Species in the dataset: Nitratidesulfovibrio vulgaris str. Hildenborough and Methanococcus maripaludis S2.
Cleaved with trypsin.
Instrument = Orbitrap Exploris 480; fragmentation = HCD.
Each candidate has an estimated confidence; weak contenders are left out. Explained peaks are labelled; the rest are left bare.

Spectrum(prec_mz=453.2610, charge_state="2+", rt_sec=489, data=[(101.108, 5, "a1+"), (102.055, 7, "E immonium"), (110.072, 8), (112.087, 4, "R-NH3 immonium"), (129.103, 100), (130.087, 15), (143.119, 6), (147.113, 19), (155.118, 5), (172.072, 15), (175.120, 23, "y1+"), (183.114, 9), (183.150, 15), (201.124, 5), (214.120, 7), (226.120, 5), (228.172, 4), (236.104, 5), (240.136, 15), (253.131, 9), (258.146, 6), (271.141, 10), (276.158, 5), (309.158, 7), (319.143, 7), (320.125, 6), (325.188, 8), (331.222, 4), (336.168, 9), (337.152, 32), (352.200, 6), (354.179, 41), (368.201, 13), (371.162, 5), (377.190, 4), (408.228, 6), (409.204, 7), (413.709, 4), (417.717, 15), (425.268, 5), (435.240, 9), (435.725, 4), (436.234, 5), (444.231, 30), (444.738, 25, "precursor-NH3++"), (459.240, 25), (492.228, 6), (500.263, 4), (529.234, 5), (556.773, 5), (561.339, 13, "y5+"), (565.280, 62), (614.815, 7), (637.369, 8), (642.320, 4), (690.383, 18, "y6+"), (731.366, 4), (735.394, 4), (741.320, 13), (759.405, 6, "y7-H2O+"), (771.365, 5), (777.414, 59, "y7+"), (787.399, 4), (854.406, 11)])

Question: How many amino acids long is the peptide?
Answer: Length: 8 residues.

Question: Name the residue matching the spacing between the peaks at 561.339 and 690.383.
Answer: A difference of 129.044 is observed; it matches glutamate (E), residue mass 129.043.

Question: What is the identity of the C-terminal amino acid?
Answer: Residue: arginine (R).

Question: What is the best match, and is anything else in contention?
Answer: {"KSESVSIR": "very high, 99%"}

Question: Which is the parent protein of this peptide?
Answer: GTP pyrophosphokinase (relA, Q72AB4, Nitratidesulfovibrio vulgaris), residues 568 to 575.

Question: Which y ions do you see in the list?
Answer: y1, y5, y6 and y7.

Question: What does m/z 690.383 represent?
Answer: For m/z 690.383, the assignment is y6+: the last 6 residues (ESVSIR), charge 1+.

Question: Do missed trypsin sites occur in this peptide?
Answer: Cleavage was missed after K1, for a total of 1.